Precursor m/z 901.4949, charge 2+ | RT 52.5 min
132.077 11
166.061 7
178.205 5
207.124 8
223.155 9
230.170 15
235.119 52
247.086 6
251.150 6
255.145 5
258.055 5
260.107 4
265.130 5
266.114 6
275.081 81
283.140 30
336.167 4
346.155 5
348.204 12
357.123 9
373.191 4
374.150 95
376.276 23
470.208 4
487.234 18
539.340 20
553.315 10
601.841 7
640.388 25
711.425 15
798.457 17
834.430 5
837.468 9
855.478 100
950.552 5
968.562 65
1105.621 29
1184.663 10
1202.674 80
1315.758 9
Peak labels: internal PH-CO = 207.124, internal HI-CO = 223.155, tag ion = 230.170, internal PH = 235.119, a2 = 247.086, internal HI = 251.150, b2-NH3 = 258.055, internal C[Carbamidomethyl]V = 260.107, b2 = 275.081, a3 = 346.155, internal LPH = 348.204, b3-NH3 = 357.123, internal C[Carbamidomethyl]VI = 373.191, b3 = 374.150, y1 = 376.276, b4-NH3 = 470.208, b4 = 487.234, y2 = 539.340, y8++ = 553.315, y9++ = 601.841, y3 = 640.388, y4 = 711.425, y5 = 798.457, b7 = 834.430, y6-H2O = 837.468, y6 = 855.478, y7-H2O = 950.552, y7 = 968.562, y8 = 1105.621, y9-H2O = 1184.663, y9 = 1202.674, y10 = 1315.758
Peptide matches: {"NC[Carbamidomethyl]VILPHIGSATYK[TMT6plex]": "99%"}
Calculated monoisotopic mass: 1800.9759 Da
Precursor mass error: -0.4 ppm
Cleavages seen: 12 of 13
Species: Mus musculus
Precursor neutral mass: 1800.975 Da
Order not shown by the fragments: N1-C2

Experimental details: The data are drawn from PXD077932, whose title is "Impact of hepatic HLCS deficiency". Source organism: Mus musculus. Recorded for this sample: run type: fraction series; material: liver; genotype: Hlcs floxed; time: 24 h fasted; tmt mix: eGFP-injected control and iCre-injected Hlcs liver knockout; fraction: 4. For digestion, trypsin was used. Mass spectrometer Orbitrap Fusion Lumos, fragmentation HCD.